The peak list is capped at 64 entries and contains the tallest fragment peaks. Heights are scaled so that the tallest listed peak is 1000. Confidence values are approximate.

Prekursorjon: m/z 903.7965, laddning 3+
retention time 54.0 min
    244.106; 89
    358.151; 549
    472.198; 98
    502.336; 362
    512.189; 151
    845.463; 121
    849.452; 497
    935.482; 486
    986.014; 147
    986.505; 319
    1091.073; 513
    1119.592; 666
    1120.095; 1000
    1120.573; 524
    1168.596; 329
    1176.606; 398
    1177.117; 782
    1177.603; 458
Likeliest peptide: NGWNGPLTGDSRPLGLNDVEDILTR
Probability: 90%
Other contenders: none found
Explained intensity: 78%; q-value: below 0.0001; Protein match: Pyrophosphate--fructose 6-phosphate 1-phosphotransferase (pfp, Q9AGC0); Protein positions: 39-63; Neutral mass: 2708.368 Da; Order not fixed by the main ion series: N1-W3, P6-L7, G9-D10, S11-D18, V19-D21, I22-R25
Interpreted peaks: [(502.336, "y4"), (845.463, "y7 +VED"), (849.452, "y15++"), (935.482, "y17++ +GD"), (986.014, "y18++ +T"), (1091.073, "y20++ +PL"), (1119.592, "y21++ +G"), (1176.606, "y22++ +N"), (358.151, "b3 +NGW"), (472.198, "b4 +N"), (512.189, "b5-NH3"), (244.106, "int. GW"), (1120.095, "y21++ isotope"), (1177.117, "y22++ isotope")]

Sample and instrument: The sample was obtained from Amycolatopsis mediterranei S699. Conditions of this sample: material: cells. The proteins were cleaved with trypsin. Mass spectrometer used: Q Exactive.